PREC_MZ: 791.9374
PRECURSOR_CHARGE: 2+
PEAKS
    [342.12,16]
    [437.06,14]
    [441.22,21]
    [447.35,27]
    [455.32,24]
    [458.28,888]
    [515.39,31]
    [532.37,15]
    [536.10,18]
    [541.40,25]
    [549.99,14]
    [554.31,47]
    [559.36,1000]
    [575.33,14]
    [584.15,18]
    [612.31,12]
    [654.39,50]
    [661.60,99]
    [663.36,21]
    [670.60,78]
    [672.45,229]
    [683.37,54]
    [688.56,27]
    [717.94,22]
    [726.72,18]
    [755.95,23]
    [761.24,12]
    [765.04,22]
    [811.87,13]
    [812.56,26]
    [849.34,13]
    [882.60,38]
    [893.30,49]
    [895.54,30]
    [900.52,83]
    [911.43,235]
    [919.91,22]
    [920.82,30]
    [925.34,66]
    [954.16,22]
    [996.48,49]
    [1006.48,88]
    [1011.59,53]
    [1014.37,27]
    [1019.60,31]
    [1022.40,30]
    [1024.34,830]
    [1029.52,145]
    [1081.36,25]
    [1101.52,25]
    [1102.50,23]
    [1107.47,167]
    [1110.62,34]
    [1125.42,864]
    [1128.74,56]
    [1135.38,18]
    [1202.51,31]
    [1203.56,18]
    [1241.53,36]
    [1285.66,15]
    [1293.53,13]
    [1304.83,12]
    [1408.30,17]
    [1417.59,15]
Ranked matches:
1. EIVLVEDILTPADR (99%)
Mods: none; Calculated mass: 1581.8614 Da; Matched intensity: 82%; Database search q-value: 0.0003; From protein: Uncharacterized protein YtoI (ytoI, O34921); Protein positions: 187-200; Observed mass: 1581.860 Da
Annotation: [(458.28, "y4"), (559.36, "y5"), (672.45, "y6"), (900.52, "y8"), (1029.52, "y9"), (515.39, "y9^2"), (1128.74, "y10"), (1241.53, "y11"), (455.32, "b4"), (554.31, "b5"), (683.37, "b6"), (911.43, "b8"), (1024.34, "b9"), (1125.42, "b10"), (441.22, "y4-NH3"), (541.40, "y5-H2O"), (654.39, "y6-H2O"), (882.60, "y8-H2O"), (1011.59, "y9-H2O"), (1110.62, "y10-H2O"), (1006.48, "b9-H2O"), (1107.47, "b10-H2O")]

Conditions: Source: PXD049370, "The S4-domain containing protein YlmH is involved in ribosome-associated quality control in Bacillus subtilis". Origin (species): Bacillus subtilis subsp. subtilis str. 168. The sample: strain: 168; material: cells; medium: LB; extract: anti-FLAG affinity pull-down, in-gel tryptic digest. The digest was prepared with trypsin. The mass spectrometer used for acquisition was Q Exactive Plus. Low-resolution MS/MS; allow 0.5 m/z on fragment masses.